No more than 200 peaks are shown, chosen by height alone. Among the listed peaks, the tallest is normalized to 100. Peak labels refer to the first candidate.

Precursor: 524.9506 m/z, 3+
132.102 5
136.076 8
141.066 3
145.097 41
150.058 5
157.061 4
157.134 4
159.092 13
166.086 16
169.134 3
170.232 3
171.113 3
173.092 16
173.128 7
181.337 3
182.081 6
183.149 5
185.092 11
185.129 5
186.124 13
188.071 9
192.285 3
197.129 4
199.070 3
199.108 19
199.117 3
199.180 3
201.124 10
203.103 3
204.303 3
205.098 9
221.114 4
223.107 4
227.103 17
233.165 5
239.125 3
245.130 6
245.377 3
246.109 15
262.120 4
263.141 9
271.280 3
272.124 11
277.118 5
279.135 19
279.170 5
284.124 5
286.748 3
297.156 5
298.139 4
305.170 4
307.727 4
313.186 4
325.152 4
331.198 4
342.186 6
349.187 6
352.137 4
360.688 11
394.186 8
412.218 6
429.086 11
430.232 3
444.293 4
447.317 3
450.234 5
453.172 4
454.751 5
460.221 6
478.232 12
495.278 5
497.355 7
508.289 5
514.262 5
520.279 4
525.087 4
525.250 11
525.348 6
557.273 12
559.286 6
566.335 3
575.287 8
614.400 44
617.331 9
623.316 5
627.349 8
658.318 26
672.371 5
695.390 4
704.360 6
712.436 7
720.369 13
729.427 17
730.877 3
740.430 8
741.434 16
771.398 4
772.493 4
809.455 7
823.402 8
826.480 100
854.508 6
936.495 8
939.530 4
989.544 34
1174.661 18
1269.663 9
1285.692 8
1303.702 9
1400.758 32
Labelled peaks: 826.48 [y8], 614.40 [y6], 145.10 [a2], 989.54 [y9], 1400.76 [y13], 1174.66 [y11], 729.43 [y7], 173.09 [b2], 478.23 [internal EGKY], 1303.70 [y12], 575.29 [internal PEGKY], 1285.69 [y12-H2O], 136.08 [Imm-Y], 809.46 [y8-NH3], 412.22 [internal PEGK], 349.19 [internal GKY], 495.28 [y9++], 132.10 [y1], 284.12 [internal PEG], 444.29 [y4], 298.14 [internal APE]
Peptide matches:
  TAPEGKYPDGIRGVL, probability 99%
Formula: C70H113N19O22
Calculated monoisotopic mass: 1571.8308 Da
Mass error: -0.5 ppm
Matched intensity: 40%
Source protein: Protein dif-1 (dif-1, Q27257)

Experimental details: The sample under study is from Caenorhabditis elegans. Enzyme: chymotrypsin.